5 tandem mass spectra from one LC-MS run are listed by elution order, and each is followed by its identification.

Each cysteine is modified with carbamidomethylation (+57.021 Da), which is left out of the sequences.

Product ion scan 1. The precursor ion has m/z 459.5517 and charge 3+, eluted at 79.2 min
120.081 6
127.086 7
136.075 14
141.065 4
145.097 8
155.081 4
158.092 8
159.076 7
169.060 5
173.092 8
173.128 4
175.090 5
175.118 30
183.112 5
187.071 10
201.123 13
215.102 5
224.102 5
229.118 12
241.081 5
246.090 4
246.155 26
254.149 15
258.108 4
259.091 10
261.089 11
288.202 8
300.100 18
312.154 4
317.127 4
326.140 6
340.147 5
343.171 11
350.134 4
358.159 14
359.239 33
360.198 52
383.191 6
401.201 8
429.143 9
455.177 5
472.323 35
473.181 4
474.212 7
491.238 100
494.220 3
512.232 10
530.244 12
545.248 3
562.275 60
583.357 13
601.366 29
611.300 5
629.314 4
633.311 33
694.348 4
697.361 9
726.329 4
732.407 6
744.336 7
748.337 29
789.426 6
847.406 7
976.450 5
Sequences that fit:
1) ATVEEVDAAMNAR | very high
Elemental formula: C55H93N17O22S
Precursor neutral mass: 1375.633 Da
Assignments: 145.097 [a2], 155.081 [b2-H2O], 158.092 [y1-NH3], 159.076 [int(DA-CO)], 173.092 [b2], 173.128 [int(TV-CO)], 175.118 [y1], 183.112 [int(TV-H2O)], 187.071 [int(DA)], 201.123 [int(TV)], 215.102 [int(VD)], 229.118 [int(VE)], 241.081 [int(EE-H2O)], 246.090 [int(MN)], 246.155 [y2], 254.149 [b3-H2O], 258.108 [int(DAA)], 259.091 [int(EE)], 317.127 [int(AMN)], 340.147 [int(VEE-H2O)], 343.171 [y3-NH3], 358.159 [int(VEE)], 360.198 [y3], 383.191 [b4-H2O], 401.201 [b4], 474.212 [y4-NH3], 491.238 [y4], 512.232 [b5-H2O], 530.244 [b5], 545.248 [y5-NH3], 562.275 [y5], 611.300 [b6-H2O], 629.314 [b6], 633.311 [y6], 726.329 [b7-H2O], 744.336 [b7], 748.337 [y7], 847.406 [y8], 976.450 [y9]

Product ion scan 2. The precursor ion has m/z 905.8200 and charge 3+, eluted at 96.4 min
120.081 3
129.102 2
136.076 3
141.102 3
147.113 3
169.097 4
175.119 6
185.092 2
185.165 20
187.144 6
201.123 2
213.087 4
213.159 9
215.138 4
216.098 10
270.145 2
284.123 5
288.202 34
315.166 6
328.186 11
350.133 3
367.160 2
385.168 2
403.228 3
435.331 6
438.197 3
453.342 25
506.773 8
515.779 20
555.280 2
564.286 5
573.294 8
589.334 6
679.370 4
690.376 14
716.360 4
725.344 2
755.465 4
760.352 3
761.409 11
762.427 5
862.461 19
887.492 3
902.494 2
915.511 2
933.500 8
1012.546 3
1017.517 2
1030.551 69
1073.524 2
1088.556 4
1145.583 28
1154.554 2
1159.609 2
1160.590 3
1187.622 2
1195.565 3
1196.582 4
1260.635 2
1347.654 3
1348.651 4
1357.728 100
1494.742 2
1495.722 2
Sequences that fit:
1) SLLSPMSVNAVMKVIDPATATSVDLR | high
Elemental formula: C117H203N31O38S2
Species: Homo sapiens
Precursor neutral mass: 2714.438 Da
Assignments: 141.102 [int(PA-CO)], 169.097 [int(PA)], 175.119 [y1], 185.092 [int(SP)], 185.165 [int(VI-CO)], 201.123 [b2], 213.087 [int(DP)], 213.159 [int(VI)], 270.145 [int(PAT)], 284.123 [int(DPA)], 288.202 [y2], 328.186 [int(VID)], 385.168 [int(DPAT)], 403.228 [y3], 506.773 [y10-H2O^2+], 515.779 [y10^2+], 564.286 [y11-H2O^2+], 573.294 [y11^2+], 589.334 [y5], 679.370 [y13^2+], 690.376 [y6], 716.360 [b7], 761.409 [y7], 862.461 [y8], 933.500 [y9], 1012.546 [y10-H2O], 1030.551 [y10], 1145.583 [y11], 1357.728 [y13]

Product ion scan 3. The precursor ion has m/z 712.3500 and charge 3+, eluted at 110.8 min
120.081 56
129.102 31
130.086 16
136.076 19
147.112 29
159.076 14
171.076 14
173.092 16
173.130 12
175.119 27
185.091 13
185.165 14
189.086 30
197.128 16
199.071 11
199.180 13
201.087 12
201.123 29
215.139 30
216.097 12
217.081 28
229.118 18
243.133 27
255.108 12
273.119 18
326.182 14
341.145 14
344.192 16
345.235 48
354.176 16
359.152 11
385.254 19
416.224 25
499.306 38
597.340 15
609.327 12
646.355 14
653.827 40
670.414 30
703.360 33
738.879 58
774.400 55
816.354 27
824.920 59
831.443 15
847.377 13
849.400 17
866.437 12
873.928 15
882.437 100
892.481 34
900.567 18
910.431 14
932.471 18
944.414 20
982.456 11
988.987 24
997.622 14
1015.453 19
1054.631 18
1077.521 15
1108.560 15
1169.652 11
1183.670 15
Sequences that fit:
1) GTGGVDTAAVGGVFDVSNADRLG | high
Elemental formula: C89H143N27O34
Species: Homo sapiens
Precursor neutral mass: 2134.028 Da
Assignments: 120.081 [immonium F], 159.076 [b2], 216.097 [b3], 255.108 [b4-H2O], 273.119 [b4], 354.176 [b5-H2O], 416.224 [y8^2+], 653.827 [y13^2+], 703.360 [y14^2+], 738.879 [y15^2+], 774.400 [y16^2+], 824.920 [y17^2+], 831.443 [y8], 873.928 [y18-NH3^2+], 882.437 [y18^2+], 988.987 [y21^2+]

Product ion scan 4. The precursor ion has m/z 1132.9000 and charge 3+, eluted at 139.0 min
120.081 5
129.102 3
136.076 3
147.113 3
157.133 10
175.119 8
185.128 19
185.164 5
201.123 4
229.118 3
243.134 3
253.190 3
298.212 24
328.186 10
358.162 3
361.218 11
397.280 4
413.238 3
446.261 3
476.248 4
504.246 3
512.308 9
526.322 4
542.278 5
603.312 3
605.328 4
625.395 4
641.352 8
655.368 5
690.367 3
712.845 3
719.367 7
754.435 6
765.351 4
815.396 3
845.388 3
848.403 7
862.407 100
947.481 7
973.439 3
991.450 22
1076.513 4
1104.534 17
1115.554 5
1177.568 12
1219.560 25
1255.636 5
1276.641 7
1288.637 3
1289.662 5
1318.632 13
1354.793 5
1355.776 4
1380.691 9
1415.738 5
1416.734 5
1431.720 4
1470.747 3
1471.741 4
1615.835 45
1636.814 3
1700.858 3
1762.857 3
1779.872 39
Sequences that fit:
1) (ac)-NVYYNEAAGNKYVPRAILVDLEPGTMDSVR | high
Elemental formula: C150H234N40O48S
Species: Homo sapiens
Precursor neutral mass: 3395.678 Da
Assignments: 136.076 [immonium Y], 157.133 [int(AI-CO)], 175.119 [y1], 185.128 [int(AI)], 201.123 [int(DL-CO)], 229.118 [int(DL)], 243.134 [int(LE)], 298.212 [int(AIL)], 328.186 [int(LVD)], 358.162 [int(DLE)], 361.218 [y3], 397.280 [int(AILV)], 476.248 [y4], 765.351 [y7], 845.388 [y8-NH3], 862.407 [y8], 973.439 [y9-H2O], 991.450 [y9], 1104.534 [y10], 1219.560 [y11], 1318.632 [y12], 1431.720 [y13], 1615.835 [y15]

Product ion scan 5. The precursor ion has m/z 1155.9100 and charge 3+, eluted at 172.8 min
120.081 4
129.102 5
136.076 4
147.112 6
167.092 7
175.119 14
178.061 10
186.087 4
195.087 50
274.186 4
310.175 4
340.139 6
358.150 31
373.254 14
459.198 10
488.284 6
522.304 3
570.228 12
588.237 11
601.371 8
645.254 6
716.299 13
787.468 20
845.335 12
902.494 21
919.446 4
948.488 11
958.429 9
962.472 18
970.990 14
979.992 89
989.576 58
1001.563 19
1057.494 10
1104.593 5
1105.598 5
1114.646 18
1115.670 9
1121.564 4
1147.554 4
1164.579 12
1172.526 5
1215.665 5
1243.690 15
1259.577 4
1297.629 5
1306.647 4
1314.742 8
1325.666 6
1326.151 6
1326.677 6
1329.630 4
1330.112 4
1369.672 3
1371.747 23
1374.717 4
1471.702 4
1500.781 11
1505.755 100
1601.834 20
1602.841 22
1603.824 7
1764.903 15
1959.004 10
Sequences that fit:
1) (carb)-FVFGQSGAGNNWAKGHYTEGAELVDSVLDVVR | high
Elemental formula: C154H229N43O49
Precursor neutral mass: 3464.708 Da
Assignments: 120.081 [immonium F], 136.076 [immonium Y], 175.119 [y1], 186.087 [int(GAG)], 274.186 [y2], 358.150 [int(GHY)], 373.254 [y3], 459.198 [int(GHYT)], 488.284 [y4], 601.371 [y5], 787.468 [y7], 902.494 [y8], 970.990 [y18-H2O^2+], 979.992 [y18^2+], 1001.563 [y9], 1114.646 [y10], 1243.690 [y11], 1306.647 [y24-NH3^2+], 1371.747 [y13], 1500.781 [y14], 1601.834 [y15], 1602.841 [y15 isotope], 1764.903 [y16]

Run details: The specimen is from Homo sapiens. Conditions of this sample: run type: fraction series; strain: HEK293; material: cells; dose: 250 µg peptide; fraction: 02. Tandem mass spectra were obtained by HCD.